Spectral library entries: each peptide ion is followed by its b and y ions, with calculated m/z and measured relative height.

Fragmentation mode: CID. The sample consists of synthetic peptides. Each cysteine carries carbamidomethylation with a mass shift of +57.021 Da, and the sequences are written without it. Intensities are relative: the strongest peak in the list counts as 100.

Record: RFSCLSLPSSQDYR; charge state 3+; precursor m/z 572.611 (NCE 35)
175.119(1) y1
227.108(3) y3++
276.123(1) b4++
291.138(1) y4++
304.177(1) b2
332.665(2) b5++
334.654(1) y5++
338.182(9) y2
376.181(7) b6++
378.170(7) y6++
391.209(1) b3
426.696(100) y7++
432.723(23) b7++
453.209(3) y3
481.250(5) b8++
483.238(11) y8++
524.766(3) b9++
526.754(2) y9++
551.240(5) b4
581.268(3) y4
583.296(1) y10++
632.311(3) b11++
664.324(4) b5
668.300(4) y5
689.825(6) b12++
751.356(16) b6
755.332(4) y6
771.356(3) b13++
780.362(1) y13++
852.385(80) y7
864.440(56) b7
961.492(1) b8
965.469(2) y8
1048.524(1) b9
1052.501(1) y9
1135.556(1) b10

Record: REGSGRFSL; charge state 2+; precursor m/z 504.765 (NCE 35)
215.606(1) b4++
219.134(14) y2
244.117(1) b5++
286.151(11) b2
322.167(51) b6++
343.172(3) b3
362.193(5) y7++
366.202(8) y3
395.701(16) b7++
430.204(25) b4
439.217(100) b8++
487.226(34) b5
522.303(1) y4
579.325(3) y5
643.327(3) b6
666.357(3) y6
723.378(39) y7
790.395(1) b7
852.421(27) y8
877.427(1) b8

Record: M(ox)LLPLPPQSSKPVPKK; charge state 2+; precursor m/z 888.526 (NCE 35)
261.127(2) b2
372.261(6) y3
374.211(27) b3
435.774(1) y8++
471.264(4) b4
471.329(4) y4
548.330(2) y10++
568.382(7) y5
584.348(9) b5
596.856(20) y11++
653.365(5) b12++
653.398(5) y12++
681.400(2) b6
696.477(3) y6
701.924(43) y13++
751.426(4) b14++
758.466(17) y14++
778.453(6) b7
783.509(8) y7
815.473(28) b15++
870.541(100) y8
906.512(3) b8
993.544(1) b9
998.599(2) y9
1080.576(2) b10
1095.652(3) y10
1192.705(59) y11
1208.671(4) b11
1305.724(1) b12
1305.789(1) y12
1402.842(47) y13
1404.792(15) b13
1515.926(3) y14
1629.940(6) b15

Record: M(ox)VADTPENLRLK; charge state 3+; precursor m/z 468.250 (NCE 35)
147.113(1) y1
247.111(9) b2
260.197(1) y2
265.195(1) y4++
318.148(4) b3
322.216(6) y5++
386.737(1) y6++
416.298(2) y3
433.175(3) b4
435.264(17) y7++
485.788(19) y8++
529.382(1) y4
534.223(2) b5
543.301(23) y9++
572.277(1) b10++
578.820(100) y10++
628.354(9) y11++
628.819(8) b11++
631.276(1) b6
643.425(2) y5
760.318(1) b7
772.468(1) y6
869.520(1) y7
874.361(1) b8
970.568(1) y8
1085.595(1) y9

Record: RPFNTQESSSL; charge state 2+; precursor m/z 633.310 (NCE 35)
219.134(39) y2
254.161(14) b2
306.166(15) y3
308.664(1) b5++
393.198(16) y4
401.230(9) b3
437.214(10) b7++
480.730(43) b8++
515.273(80) b4
522.241(24) y5
524.246(42) b9++
567.762(100) b10++
650.299(6) y6
744.379(51) b6
751.347(7) y7
865.390(6) y8
873.421(83) b7
960.453(66) b8
1012.458(13) y9
1047.485(99) b9
1109.511(1) y10
1134.517(18) b10

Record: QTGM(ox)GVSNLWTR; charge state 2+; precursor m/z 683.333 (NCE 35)
230.114(5) b2
276.167(39) y2
287.135(2) b3
434.170(5) b4
438.240(2) y7++
462.246(60) y3
491.192(6) b5
540.269(11) y9++
568.779(27) y10++
575.330(45) y4
590.260(11) b6
619.303(22) y11++
677.292(2) b7
689.373(24) y5
776.405(100) y6
791.335(8) b8
875.473(16) y7
904.419(7) b9
932.495(34) y8
1079.530(5) y9
1090.499(7) b10
1136.552(22) y10
1191.546(5) b11
1237.599(5) y11

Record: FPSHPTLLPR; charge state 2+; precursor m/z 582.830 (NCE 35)
175.119(5) y1
245.128(4) b2
272.172(11) y2
300.197(1) y5++
332.160(3) b3
334.164(1) b6++
348.724(6) y6++
385.256(8) y3
390.706(2) b7++
417.253(29) y7++
447.248(1) b8++
460.769(31) y8++
469.219(43) b4
498.340(14) y4
509.296(25) y9++
566.272(23) b5
599.388(7) y5
667.320(5) b6
696.440(100) y6
780.404(7) b7
833.499(12) y7
893.488(10) b8
920.531(15) y8
990.541(3) b9
1017.584(2) y9

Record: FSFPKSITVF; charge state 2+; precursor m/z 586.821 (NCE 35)
166.086(6) y1
235.108(12) b2
265.155(32) y2
304.166(1) b5++
366.202(7) y3
382.176(11) b3
396.237(2) y7++
404.224(1) b7++
454.747(8) b8++
469.771(55) y8++
479.229(6) b4
479.286(6) y4
504.282(55) b9++
513.287(4) y9++
566.318(2) y5
607.324(3) b5
694.356(5) b6
694.413(5) y6
791.466(85) y7
807.440(24) b7
908.488(86) b8
938.535(26) y8
1007.556(100) b9
1025.567(3) y9

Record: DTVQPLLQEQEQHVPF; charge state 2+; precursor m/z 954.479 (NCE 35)
263.139(1) y2
316.150(4) b3
362.207(3) y3
444.209(10) b4
499.266(7) y4
507.238(1) y8++
541.262(2) b5
571.267(1) y9++
627.325(5) y5
654.346(9) b6
684.351(1) y11++
732.878(54) y12++
756.367(13) y6
767.430(29) b7
773.878(13) b13++
796.907(45) y13++
823.413(52) b14++
846.441(9) y14++
871.939(12) b15++
884.426(11) y7
895.488(16) b8
896.965(9) y15++
1013.469(25) y8
1024.531(12) b9
1141.527(39) y9
1152.589(13) b10
1254.611(25) y10
1281.632(10) b11
1367.695(4) y11
1409.691(8) b12
1464.748(100) y12
1546.750(7) b13
1592.807(2) y13
1645.818(100) b14
1691.875(1) y14
1742.871(1) b15

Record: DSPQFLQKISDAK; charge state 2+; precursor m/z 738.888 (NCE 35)
218.150(7) y2
300.119(1) b3
331.198(1) y6++
333.177(2) y3
420.209(9) y4
428.178(3) b4
525.303(1) y9++
529.287(1) b9++
533.293(7) y5
575.246(5) b5
589.332(2) y10++
630.317(2) b11++
637.859(100) y11++
661.388(10) y6
665.836(1) b12++
681.375(89) y12++
688.330(5) b6
789.446(11) y7
816.389(3) b7
902.531(16) y8
944.484(1) b8
1049.599(18) y9
1057.568(16) b9
1144.600(6) b10
1177.658(3) y10
1259.627(26) b11
1274.710(2) y11
1330.664(3) b12

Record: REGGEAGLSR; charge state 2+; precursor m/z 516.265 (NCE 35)
175.119(25) y1
252.150(1) y5++
262.151(10) y2
265.122(1) b5++
286.151(13) b2
300.640(3) b6++
329.151(4) b7++
343.172(4) b3
345.182(8) y7++
375.235(6) y3
385.693(12) b8++
400.194(5) b4
429.209(9) b9++
432.257(16) y4
438.215(23) y9++
503.294(100) y5
529.237(72) b5
600.274(12) b6
632.336(5) y6
657.295(29) b7
689.358(9) y7
746.379(33) y8
770.379(56) b8
857.411(54) b9
875.422(44) y9

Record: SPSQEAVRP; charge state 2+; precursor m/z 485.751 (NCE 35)
185.092(6) b2
272.124(28) b3
272.172(28) y2
286.164(1) y5++
350.193(2) y6++
371.240(9) y3
393.709(13) y7++
400.183(13) b4
428.220(100) b8++
442.235(52) y8++
442.277(52) y4
529.225(5) b5
571.320(27) y5
600.262(5) b6
699.331(21) b7
699.378(21) y6
786.410(14) y7
855.432(17) b8
883.463(1) y8

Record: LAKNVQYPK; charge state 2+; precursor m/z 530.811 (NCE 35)
185.128(3) b2
214.137(1) b4++
244.166(16) y2
268.147(1) y4++
313.223(3) b3
407.229(16) y3
409.232(2) b7++
427.266(9) b4
438.751(100) y7++
457.758(2) b8++
474.269(50) y8++
526.335(1) b5
535.287(1) y4
634.356(19) y5
654.393(7) b6
748.399(70) y6
817.457(22) b7
876.494(20) y7
914.509(2) b8
947.531(3) y8

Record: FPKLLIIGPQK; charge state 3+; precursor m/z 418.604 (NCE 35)
138.089(1) y2++
147.113(2) y1
186.616(2) y3++
187.115(1) b3++
215.126(8) y4++
245.128(1) b2
271.668(65) y5++
275.171(1) y2
300.199(6) b5++
328.211(13) y6++
356.741(83) b6++
372.224(32) y3
373.223(7) b3
384.753(1) y7++
413.283(1) b7++
429.246(100) y4
441.794(32) b8++
486.307(1) b4
490.321(1) b9++
505.342(2) y9++
542.330(87) y5
553.868(16) y10++
554.350(16) b10++
599.392(33) b5
655.414(5) y6
712.476(74) b6
825.560(4) b7
882.581(1) b8